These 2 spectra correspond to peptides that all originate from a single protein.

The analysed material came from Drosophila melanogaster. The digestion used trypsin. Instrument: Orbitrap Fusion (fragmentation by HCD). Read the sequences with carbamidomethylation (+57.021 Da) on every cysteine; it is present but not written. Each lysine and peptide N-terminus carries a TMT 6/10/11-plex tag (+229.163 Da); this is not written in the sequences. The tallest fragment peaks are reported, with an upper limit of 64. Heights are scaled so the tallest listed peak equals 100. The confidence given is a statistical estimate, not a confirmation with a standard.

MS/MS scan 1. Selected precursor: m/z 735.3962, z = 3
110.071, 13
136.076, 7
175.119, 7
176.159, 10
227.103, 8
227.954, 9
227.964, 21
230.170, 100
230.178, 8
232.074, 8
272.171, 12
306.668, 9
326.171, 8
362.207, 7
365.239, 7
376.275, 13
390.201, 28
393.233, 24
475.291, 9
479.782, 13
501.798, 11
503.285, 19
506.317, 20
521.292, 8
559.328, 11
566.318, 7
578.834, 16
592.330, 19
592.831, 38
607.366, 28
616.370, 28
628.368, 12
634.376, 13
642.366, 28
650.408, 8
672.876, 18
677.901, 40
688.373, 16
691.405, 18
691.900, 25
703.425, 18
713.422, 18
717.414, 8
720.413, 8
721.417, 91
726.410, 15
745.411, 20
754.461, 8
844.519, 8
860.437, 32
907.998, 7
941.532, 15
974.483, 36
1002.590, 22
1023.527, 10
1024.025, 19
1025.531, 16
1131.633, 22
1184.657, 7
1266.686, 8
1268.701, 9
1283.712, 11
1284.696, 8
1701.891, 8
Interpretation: CILEDNVESATNKPR
Estimated confidence: 99%
Matched peaks: 230.17 [cleaved tag] | 974.48 [b6] | 860.44 [b5] | 390.20 [b1] | 616.37 [b3] | 1131.63 [y8] | 1002.59 [y7] | 745.41 [b4] | 503.29 [b2] | 672.88 [y10²⁺] | 272.17 [y2] | 501.80 [y7²⁺] | 475.29 [a2] | 1701.89 [y13] | 717.41 [a4] | 844.52 [y5] | 566.32 [y8²⁺] | 362.21 [a1] | 908.00 [y14²⁺] | 175.12 [y1]

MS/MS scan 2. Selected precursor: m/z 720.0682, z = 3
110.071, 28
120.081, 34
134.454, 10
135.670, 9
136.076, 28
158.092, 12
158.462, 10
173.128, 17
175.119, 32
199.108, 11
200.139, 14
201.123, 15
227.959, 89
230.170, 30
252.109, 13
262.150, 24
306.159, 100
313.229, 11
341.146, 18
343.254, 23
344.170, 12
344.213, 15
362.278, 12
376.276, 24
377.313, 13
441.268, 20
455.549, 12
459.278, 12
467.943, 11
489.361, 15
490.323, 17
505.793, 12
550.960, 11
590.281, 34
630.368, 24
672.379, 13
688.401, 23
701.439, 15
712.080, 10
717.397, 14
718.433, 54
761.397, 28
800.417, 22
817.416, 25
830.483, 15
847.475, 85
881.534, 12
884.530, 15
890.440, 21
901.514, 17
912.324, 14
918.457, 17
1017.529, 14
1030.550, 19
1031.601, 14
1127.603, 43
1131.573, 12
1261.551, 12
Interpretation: IFLDELAPENVLEVTAR
Estimated confidence: 99%
Matched peaks: 847.48 [b5] | 718.43 [b4] | 1127.60 [y10] | 120.08 [Imm-F] | 175.12 [y1] | 230.17 [cleaved tag] | 688.40 [y6] | 343.25 [b1] | 441.27 [internal VLEV] | 1030.55 [y9] | 341.15 [internal PEN] | 490.32 [b2] | 901.51 [y8] | 1031.60 [b7] | 158.09 [y1-NH3]

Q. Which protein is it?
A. E3 ubiquitin-protein ligase Ufd4 (Ufd4, Q9VL06).